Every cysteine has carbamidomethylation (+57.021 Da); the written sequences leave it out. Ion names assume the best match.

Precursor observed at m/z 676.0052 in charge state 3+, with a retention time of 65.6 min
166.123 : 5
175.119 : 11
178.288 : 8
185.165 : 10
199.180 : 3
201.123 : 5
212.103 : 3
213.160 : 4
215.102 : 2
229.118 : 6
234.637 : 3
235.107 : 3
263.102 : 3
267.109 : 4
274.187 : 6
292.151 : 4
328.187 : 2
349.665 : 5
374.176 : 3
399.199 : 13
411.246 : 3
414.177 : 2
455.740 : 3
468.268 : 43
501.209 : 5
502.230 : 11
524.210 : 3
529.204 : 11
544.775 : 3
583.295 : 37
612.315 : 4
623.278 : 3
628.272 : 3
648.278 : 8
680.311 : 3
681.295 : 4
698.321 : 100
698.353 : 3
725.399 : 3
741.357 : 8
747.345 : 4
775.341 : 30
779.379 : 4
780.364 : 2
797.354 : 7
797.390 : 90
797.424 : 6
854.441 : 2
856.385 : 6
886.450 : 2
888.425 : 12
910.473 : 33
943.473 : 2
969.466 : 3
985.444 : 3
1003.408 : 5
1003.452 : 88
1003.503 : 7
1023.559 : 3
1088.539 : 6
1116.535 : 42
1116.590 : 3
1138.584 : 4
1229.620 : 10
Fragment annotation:
  175.119 y1+ +R
  274.187 y2+ +V
  411.246 y3+ +H
  468.268 y4+ +G
  234.637 y4++
  583.295 y5+ +D
  292.151 y5++
  698.321 y6+ +D
  349.665 y6++
  797.390 y7+ +V
  399.199 y7++
  910.473 y8+ +L
  455.740 y8++
  1023.559 y9+ +I
  1138.584 y10+ +D
  263.102 b2+ +FD
  529.204 b4+ +EH
  775.341 b6+ +FV
  888.425 b7+ +L
  1003.452 b8+ +D
  502.230 b8++
  1116.535 b9+ +I
  1229.620 b10+ +L
  680.311 y6-H2O+
  681.295 y6-NH3+
  779.379 y7-H2O+
  780.364 y7-NH3+
  985.444 b8-H2O+
  235.107 a2+
  501.209 a4+
  747.345 a6+
  1088.539 a9+
  185.165 int VL-CO
  201.123 int LD-CO
  213.160 int VL
  215.102 int VD
  229.118 int LD
  267.109 int EH
  328.187 int VLD
  414.177 int EHF
Proposed peptide: FDEHFVLDILVDDGHVR [0.99]
Chemical formula: C92H136N24O28
Monoisotopic mass: 2024.9956 Da
Bond coverage: 13 of 16
From protein: Fumarate reductase flavoprotein subunit (frdA, P00363)
Protein's organism: Escherichia coli
Measured neutral mass: 2024.994 Da
Order not shown by the fragments: F1-D2, E3-H4, F5-V6

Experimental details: Source organism: Escherichia coli. Proteolysis was carried out with trypsin. The instrument used was Orbitrap Fusion Lumos.